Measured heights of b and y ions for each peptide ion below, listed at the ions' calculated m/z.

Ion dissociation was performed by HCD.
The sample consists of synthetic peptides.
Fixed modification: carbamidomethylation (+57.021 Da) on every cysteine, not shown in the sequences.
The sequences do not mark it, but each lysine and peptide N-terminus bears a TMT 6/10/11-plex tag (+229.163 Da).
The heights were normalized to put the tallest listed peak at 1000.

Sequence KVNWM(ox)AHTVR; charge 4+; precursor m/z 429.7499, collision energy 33
400.773:1000 = b3(2+)
375.235:840 = y3
493.813:750 = b4(2+)
512.294:530 = y4
583.331:420 = y5
256.651:350 = y4(2+)
175.119:310 = y1
567.331:230 = b5(2+)
274.187:170 = y2
343.752:140 = b2(2+)
602.849:130 = b6(2+)
294.218:80 = b1(2+)
292.169:70 = y5(2+)
447.922:30 = b7(3+)
458.727:20 = y7(2+)
481.604:20 = b8(3+)
514.627:20 = b9(3+)
730.366:20 = y6
800.539:20 = b3
671.379:10 = b7(2+)

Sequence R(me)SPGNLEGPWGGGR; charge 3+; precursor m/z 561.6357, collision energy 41
175.119:1000 = y1
686.337:1000 = y7
346.183:990 = y4
378.222:880 = b5(2+)
532.263:760 = y5
527.796:590 = b8(2+)
499.285:500 = b7(2+)
629.315:440 = y6
755.436:370 = b5
815.379:330 = y8
434.764:280 = b6(2+)
315.161:270 = y6(2+)
289.162:150 = y3
400.287:150 = b1
244.163:140 = b2(2+)
321.200:110 = b4(2+)
726.383:100 = b12(2+)
1054.584:100 = b8
200.647:90 = b1(2+)
997.563:80 = b7
576.322:70 = b9(2+)
1196.581:70 = y12
868.520:60 = b6
928.464:60 = y9
232.140:50 = y2
487.319:50 = b2
754.894:50 = b13(2+)
343.672:40 = y7(2+)
641.393:30 = b4
697.873:30 = b11(2+)
642.310:20 = y13(2+)
1099.528:20 = y11
1283.613:20 = y13
1042.506:10 = y10

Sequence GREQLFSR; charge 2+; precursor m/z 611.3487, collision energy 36
175.119:1000 = y1
572.335:288 = b3
650.362:262 = y5
524.293:225 = b7(2+)
480.777:188 = b6(2+)
779.405:175 = y6
262.151:112 = y2
443.293:100 = b2
960.546:100 = b6
409.219:88 = y3
813.478:88 = b5
522.303:75 = y4
287.192:62 = b1
350.701:62 = b4(2+)
407.243:62 = b5(2+)
468.257:50 = y7(2+)
935.506:38 = y7

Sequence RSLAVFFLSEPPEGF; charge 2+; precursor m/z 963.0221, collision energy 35
546.256:1000 = y5
449.203:300 = y4
1379.788:190 = b10
525.819:180 = b7(2+)
582.361:120 = b8(2+)
690.398:100 = b10(2+)
625.877:90 = b9(2+)
738.924:70 = b11(2+)
1050.630:60 = b7
756.493:50 = b5
903.561:50 = b6
1250.746:50 = b9
166.086:40 = y1
1163.714:40 = b8
386.271:30 = b1
657.424:30 = b4
223.108:20 = y2
352.150:20 = y3
586.387:10 = b3

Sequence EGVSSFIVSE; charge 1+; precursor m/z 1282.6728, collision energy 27
1048.588:1000 = b8
949.519:880 = b7
836.435:460 = b6
1135.620:320 = b9
515.303:160 = b3
689.367:150 = b5
602.335:120 = b4
359.213:60 = b1
416.234:20 = b2
924.467:20 = y9

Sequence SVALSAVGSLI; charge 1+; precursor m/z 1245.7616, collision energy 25
857.529:1000 = b7
758.461:510 = b6
1114.667:400 = b10
1001.583:390 = b9
600.392:370 = b4
687.424:280 = b5
914.551:250 = b8
487.308:160 = b3
416.271:120 = b2
317.202:30 = b1
759.461:20 = y8
488.308:10 = y5
830.498:10 = y9

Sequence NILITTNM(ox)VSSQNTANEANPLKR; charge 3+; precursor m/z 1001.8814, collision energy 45
570.381:1000 = b3
344.213:830 = b1
457.297:790 = b2
683.465:470 = b4
175.119:180 = y1
784.513:140 = b5
742.514:130 = y4
927.594:100 = y6
999.604:80 = b7
885.561:70 = b6
1170.679:60 = y8
1241.716:50 = y9
532.377:40 = y2
621.362:40 = y9(2+)
1056.636:40 = y7
371.760:30 = y4(2+)
856.557:30 = y5
1342.764:30 = y10
1456.807:20 = y11
428.782:10 = y5(2+)
728.907:10 = y11(2+)

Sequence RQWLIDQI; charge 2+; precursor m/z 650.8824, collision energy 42
521.306:1000 = b6(2+)
407.250:400 = b4(2+)
813.493:240 = b4
463.792:160 = b5(2+)
700.409:140 = b3
386.271:130 = b1
1041.604:130 = b6
132.102:100 = y1
514.330:80 = b2
585.335:70 = b7(2+)
926.577:40 = b5
260.160:30 = y2

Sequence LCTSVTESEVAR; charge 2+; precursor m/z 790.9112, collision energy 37
175.119:1000 = y1
343.254:700 = b1
1238.568:680 = y11
561.299:650 = y5
790.433:570 = b5
691.365:500 = b4
345.224:480 = y3
503.285:390 = b2
1236.598:350 = b9
891.481:340 = b6
1078.537:300 = y10
977.490:260 = y9
1020.523:260 = b7
604.333:230 = b3
1107.555:190 = b8
1406.703:180 = b11
246.156:150 = y2
890.458:130 = y8
1335.666:120 = b10
690.342:110 = y6
474.267:70 = y4

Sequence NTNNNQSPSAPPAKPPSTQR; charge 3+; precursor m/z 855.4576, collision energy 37
654.385:1000 = y10(2+)
685.363:650 = y6
1307.763:530 = y10
1002.480:390 = b7
1210.711:290 = y9
915.448:280 = b6
605.859:220 = y9(2+)
1257.602:210 = b10
787.390:200 = b5
781.946:190 = y13(2+)
673.347:160 = b4
940.505:160 = b14(2+)
1562.885:160 = y13
344.213:140 = b1
559.304:120 = b3
175.119:110 = y1
445.261:110 = b2
1186.565:110 = b9
689.904:90 = y11(2+)
825.462:70 = y14(2+)
1378.800:60 = y11
1465.832:60 = y12
588.310:50 = y5
1042.621:50 = y7
1113.658:50 = y8
521.814:40 = y7(2+)
1649.917:40 = y14
889.492:30 = y15(2+)
1195.627:30 = b19(2+)
303.178:20 = y2
404.225:20 = y3
557.333:20 = y8(2+)
1111.080:20 = y19(2+)
1522.745:20 = b13

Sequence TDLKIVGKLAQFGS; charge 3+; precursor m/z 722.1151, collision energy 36
446.245:1000 = b2
515.339:800 = b5(2+)
458.797:492 = b4(2+)
564.873:492 = b6(2+)
860.050:385 = y12(2+)
1036.599:185 = y8
331.218:169 = b1
772.013:123 = b8(2+)
864.074:123 = b10(2+)
1135.667:108 = y9
310.140:92 = y3
559.329:92 = b3
928.103:92 = b11(2+)
163.071:77 = y2
593.384:77 = b7(2+)
828.555:77 = b9(2+)
917.564:77 = y13(2+)
803.508:62 = y11(2+)
438.198:46 = y4
916.587:46 = b4
979.577:31 = y7
1029.671:31 = b5
1248.751:31 = y10
106.050:15 = y1

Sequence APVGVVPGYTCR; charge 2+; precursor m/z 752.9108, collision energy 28
1204.614:1000 = y11
301.207:960 = b1
653.418:380 = b5
752.487:340 = b6
1008.493:240 = y9
554.350:200 = b4
175.119:170 = y1
852.403:150 = y7
497.328:80 = b3
1107.562:70 = y10
398.260:60 = b2
335.150:40 = y2
951.472:40 = y8
436.197:30 = y3
602.811:30 = y11(2+)
656.282:30 = y5
906.561:30 = b8
1069.624:30 = b9
377.171:20 = y6(2+)
599.261:20 = y4
1170.672:20 = b10

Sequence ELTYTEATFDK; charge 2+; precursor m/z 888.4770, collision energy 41
359.213:1000 = b1
376.276:680 = y1
472.297:460 = b2
573.345:430 = b3
736.408:180 = b4
966.498:160 = b6
491.303:140 = y2
837.456:130 = b5
638.371:110 = y3
739.419:110 = y4
810.456:110 = y5
939.498:70 = y6
1037.535:60 = b7
1040.546:40 = y7
1138.583:20 = b8
1203.609:20 = y8
1304.657:20 = y9
1400.678:20 = b10

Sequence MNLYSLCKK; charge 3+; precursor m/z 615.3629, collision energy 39
376.276:1000 = y1
628.875:750 = y6(2+)
475.254:740 = b2
742.439:720 = y8(2+)
588.338:640 = b3
361.211:590 = b1
547.344:500 = y5(2+)
685.418:350 = y7(2+)
751.401:330 = b4
838.433:330 = b5
503.828:310 = y4(2+)
1093.680:290 = y5
447.286:250 = y3(2+)
893.564:220 = y3
951.517:170 = b6
367.270:140 = y2(2+)
1006.648:130 = y4
733.534:120 = y2
1111.548:100 = b7
1256.744:100 = y6
734.906:70 = b8(2+)